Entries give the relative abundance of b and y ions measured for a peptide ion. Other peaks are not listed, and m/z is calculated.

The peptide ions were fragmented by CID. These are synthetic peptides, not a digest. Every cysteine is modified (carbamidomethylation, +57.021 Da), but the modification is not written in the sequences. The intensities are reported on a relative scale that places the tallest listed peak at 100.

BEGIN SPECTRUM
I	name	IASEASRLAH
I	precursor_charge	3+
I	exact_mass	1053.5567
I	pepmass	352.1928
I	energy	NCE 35
mz	intensity	assignment
156.08	7	y(1)
185.13	12	b(2)
272.16	2	b(3)
327.69	5	y(6)++
340.20	10	y(3)
392.21	4	y(7)++
435.73	100	y(8)++
450.25	4	b(9)++
471.24	43	y(9)++
472.24	18	b(5)
END SPECTRUM

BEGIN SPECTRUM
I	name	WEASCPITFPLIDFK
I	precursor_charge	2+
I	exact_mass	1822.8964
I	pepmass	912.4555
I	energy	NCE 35
mz	intensity	assignment
294.18	5	y(2)
316.13	6	b(2)
387.17	8	b(3)
409.21	10	y(3)
440.25	1	y(7)++
474.20	3	b(4)
490.78	1	y(8)++
522.29	3	y(4)
595.84	2	y(10)++
634.23	9	b(5)
635.38	4	y(5)
675.86	8	y(11)++
732.43	50	y(6)
754.89	6	y(13)++
819.42	1	y(14)++
844.37	5	b(7)
879.50	23	y(7)
945.41	4	b(8)
980.55	24	y(8)
1092.48	11	b(9)
1093.63	9	y(9)
1190.68	100	y(10)
1302.62	2	b(11)
1350.71	14	y(11)
1415.70	6	b(12)
1437.74	13	y(12)
1508.78	13	y(13)
1530.73	6	b(13)
END SPECTRUM

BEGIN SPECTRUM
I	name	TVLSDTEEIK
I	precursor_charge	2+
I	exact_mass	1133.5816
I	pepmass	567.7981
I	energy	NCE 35
mz	intensity	assignment
201.12	18	b(2)
260.20	1	y(2)
314.21	7	b(3)
389.24	1	y(3)
401.24	3	b(4)
467.74	18	y(8)++
516.27	6	b(5)
517.27	3	y(9)++
518.28	3	y(4)
617.31	2	b(6)
619.33	6	y(5)
734.36	7	y(6)
746.36	2	b(7)
821.39	30	y(7)
875.40	2	b(8)
934.47	100	y(8)
988.48	3	b(9)
END SPECTRUM

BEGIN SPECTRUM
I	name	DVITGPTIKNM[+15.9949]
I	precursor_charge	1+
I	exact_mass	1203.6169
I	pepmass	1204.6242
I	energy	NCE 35
mz	intensity	assignment
408.19	36	y(3)
429.23	3	b(4)
486.26	5	b(5)
521.28	15	y(4)
583.31	13	b(6)
622.32	5	y(5)
684.36	17	b(7)
719.38	34	y(6)
776.40	79	y(7)
797.44	63	b(8)
877.44	91	y(8)
925.54	13	b(9)
990.53	47	y(9)
1039.58	100	b(10)
1089.60	72	y(10)
END SPECTRUM

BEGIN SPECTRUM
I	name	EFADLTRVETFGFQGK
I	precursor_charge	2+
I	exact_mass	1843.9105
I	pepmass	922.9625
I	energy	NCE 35
mz	intensity	assignment
332.19	6	y(3)
463.18	3	b(4)
479.26	10	y(4)
536.28	42	y(5)
635.33	6	y(11)++
683.35	42	y(6)
683.84	13	b(12)++
691.88	100	y(12)++
749.39	13	y(13)++
784.40	71	y(7)
833.42	23	b(7)
849.91	13	b(15)++
858.44	71	y(15)++
932.48	13	b(8)
1012.51	19	y(9)
1061.53	74	b(9)
1162.57	26	b(10)
1168.61	13	y(10)
1269.66	16	y(11)
1309.64	58	b(11)
1366.66	23	b(12)
1382.74	6	y(12)
1497.77	6	y(13)
1513.73	42	b(13)
1641.79	35	b(14)
1698.81	16	b(15)
END SPECTRUM